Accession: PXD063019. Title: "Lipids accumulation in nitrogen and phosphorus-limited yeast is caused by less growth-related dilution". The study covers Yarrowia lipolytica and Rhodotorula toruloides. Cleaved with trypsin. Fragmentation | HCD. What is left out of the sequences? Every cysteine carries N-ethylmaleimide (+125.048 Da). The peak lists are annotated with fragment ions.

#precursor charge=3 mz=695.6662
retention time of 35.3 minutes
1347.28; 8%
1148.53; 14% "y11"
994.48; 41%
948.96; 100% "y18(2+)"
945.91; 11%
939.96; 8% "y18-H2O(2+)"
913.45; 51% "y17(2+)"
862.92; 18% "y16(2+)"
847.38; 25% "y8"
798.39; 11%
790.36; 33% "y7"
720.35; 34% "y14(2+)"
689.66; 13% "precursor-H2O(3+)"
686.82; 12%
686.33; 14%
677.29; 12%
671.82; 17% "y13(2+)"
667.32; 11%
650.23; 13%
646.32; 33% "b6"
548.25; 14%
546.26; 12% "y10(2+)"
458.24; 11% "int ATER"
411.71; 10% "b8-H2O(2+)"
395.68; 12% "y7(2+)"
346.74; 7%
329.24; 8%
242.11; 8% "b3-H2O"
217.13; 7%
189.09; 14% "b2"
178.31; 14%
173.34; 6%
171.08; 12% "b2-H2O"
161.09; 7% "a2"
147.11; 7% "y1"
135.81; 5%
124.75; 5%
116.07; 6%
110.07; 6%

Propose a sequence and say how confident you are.
- STATERPPPGPFGPSDEQSK - near certain

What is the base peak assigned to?
Ion: y18(2+). m/z: 948.96. Corresponds to the last 18 residues (ATERPPPGPFGPSDEQSK), charge 2+.